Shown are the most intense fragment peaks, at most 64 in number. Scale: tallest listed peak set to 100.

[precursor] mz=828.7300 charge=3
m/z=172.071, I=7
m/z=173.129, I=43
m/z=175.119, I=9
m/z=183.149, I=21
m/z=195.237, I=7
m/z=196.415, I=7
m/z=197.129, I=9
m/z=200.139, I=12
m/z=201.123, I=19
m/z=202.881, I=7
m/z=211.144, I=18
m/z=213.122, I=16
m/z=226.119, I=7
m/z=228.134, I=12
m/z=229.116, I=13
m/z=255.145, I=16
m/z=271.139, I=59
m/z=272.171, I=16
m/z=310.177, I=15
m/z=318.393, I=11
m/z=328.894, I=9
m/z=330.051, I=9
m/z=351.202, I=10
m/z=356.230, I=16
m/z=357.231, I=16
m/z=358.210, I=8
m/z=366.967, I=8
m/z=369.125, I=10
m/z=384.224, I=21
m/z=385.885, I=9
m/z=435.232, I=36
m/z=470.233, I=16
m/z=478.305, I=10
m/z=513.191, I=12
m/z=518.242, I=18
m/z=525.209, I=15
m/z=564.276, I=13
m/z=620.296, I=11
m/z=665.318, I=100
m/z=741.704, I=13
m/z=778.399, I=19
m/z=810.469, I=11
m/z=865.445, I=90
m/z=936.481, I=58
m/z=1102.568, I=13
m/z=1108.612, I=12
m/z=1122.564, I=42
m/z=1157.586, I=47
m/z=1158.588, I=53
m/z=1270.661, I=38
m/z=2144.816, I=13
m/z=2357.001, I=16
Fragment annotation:
175.119: y1
255.145: y2-NH3
272.171: y2
358.210: internal-PLF
435.232: y3
513.191: internal-PDGNE
518.242: internal-PLFC[+57.0215]
564.276: y4
665.318: y5
778.399: y6
865.445: y7
936.481: y8
1122.564: y9
Top hit: AIPLFC[+57.0215]FPDGNEWASLTEYPR via the M+1 peak, 90%
Share of listed intensity explained: 40%
Bond coverage: 9 of 20
Protein match: DENN domain-containing protein 2D (DENND2D, Q9H6A0)
Neutral mass: 2483.168 Da (M+1 peak)
Order not fixed by the main ion series: A1-E12

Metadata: organism=Homo sapiens. The sample: material: colon mucosa biopsy; clinical group: rheumatoid arthritis, gastrointestinal healthy; method: label-free LC-MS/MS, Q Exactive Plus, positive DDA. Proteolytic enzyme: trypsin. Frag. method: HCD.